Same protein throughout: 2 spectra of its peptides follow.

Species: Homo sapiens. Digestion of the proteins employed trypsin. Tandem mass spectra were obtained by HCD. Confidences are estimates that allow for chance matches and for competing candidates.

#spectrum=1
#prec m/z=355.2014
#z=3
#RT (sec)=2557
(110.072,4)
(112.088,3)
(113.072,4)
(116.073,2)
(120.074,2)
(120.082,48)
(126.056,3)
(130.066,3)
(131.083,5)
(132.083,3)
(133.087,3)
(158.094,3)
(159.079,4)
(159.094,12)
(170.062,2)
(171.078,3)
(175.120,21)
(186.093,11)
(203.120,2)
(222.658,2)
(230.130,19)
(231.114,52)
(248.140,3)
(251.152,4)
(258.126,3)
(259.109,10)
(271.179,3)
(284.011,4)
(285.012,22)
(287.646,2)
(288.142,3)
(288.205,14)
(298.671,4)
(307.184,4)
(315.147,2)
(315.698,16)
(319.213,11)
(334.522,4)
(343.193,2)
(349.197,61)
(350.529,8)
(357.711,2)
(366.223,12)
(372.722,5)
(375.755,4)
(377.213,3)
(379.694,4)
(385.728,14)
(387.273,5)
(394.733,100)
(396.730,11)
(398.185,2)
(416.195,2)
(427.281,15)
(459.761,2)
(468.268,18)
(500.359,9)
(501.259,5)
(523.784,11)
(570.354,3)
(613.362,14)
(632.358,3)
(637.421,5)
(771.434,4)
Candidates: {"QFGTWRLR": "confident, 99%"}
Peak assignments:
mz,ion
394.733,y6^2
349.197,precursor-H2O^3
120.082,imm F
175.120,y1
468.268,y7^2
315.698,y4^2
427.281,y3-NH3
613.362,y4-NH3
385.728,y6-H2O^2
288.205,y2
159.094,imm W
366.223,y5^2
259.109,b2-NH3
131.083,internal-GT-CO
501.259,internal-GTWR
159.079,internal-GT
379.694,b6-H2O^2
771.434,y6-NH3
307.184,y4-NH3^2
158.094,y1-NH3
258.126,b2-H2O
112.088,imm R-NH3
248.140,a2
271.179,y2-NH3
343.193,internal-WR
315.147,b3-H2O
222.658,y3^2
357.711,y5-NH3^2
416.195,b4-H2O

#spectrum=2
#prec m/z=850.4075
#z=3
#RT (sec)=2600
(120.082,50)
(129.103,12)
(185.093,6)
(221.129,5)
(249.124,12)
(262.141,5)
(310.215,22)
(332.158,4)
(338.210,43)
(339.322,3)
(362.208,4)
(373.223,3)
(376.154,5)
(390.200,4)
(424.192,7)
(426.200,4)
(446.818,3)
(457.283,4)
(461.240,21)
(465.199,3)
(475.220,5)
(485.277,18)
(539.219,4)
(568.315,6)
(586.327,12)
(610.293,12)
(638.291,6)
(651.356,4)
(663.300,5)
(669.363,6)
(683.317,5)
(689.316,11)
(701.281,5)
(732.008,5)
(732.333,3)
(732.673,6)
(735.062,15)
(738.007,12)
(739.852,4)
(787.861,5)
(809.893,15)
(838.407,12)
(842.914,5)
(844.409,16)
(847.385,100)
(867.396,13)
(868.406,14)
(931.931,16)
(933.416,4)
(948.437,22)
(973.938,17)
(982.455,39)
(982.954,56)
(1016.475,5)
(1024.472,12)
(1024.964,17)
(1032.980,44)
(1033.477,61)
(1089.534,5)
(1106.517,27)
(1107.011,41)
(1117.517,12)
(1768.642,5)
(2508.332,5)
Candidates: {"(pyro)-QLIFTTEDNGKENKTPSSDAQDK": "probable, 90%"}
Peak assignments:
mz,ion
847.385,y8
1033.477,y19^2 M+1
982.954,y18^2 M+1
120.082,imm F
1032.980,y19^2
338.210,b3
1107.011,y20^2 M+1
982.455,y18^2
1106.517,y20^2
310.215,a3
948.437,y9
461.240,y4
485.277,b4
973.938,y18-NH3^2
931.931,y17^2
844.409,precursor-H2O^3
809.893,y15^2
867.396,y16^2
738.007,y20^3
586.327,b5
129.103,y1-H2O
1024.472,y19-NH3^2
249.124,internal-FT
424.192,y8^2
185.093,internal-PS
669.363,b6-H2O
568.315,b5-H2O
262.141,y2
221.129,internal-FT-CO
663.300,y6
842.914,b15-H2O^2
332.158,y6^2
362.208,internal-IFT
457.283,a4
390.200,y3
732.333,y7-H2O

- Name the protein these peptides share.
  Translin-associated protein X (TSNAX, Q99598).

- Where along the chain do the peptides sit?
  QLIFTTEDNGKENKTPSSDAQDK (151-173), QFGTWRLR (174-181).

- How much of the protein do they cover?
  The peptides cover 31 of the 290 residues, i.e. 11%.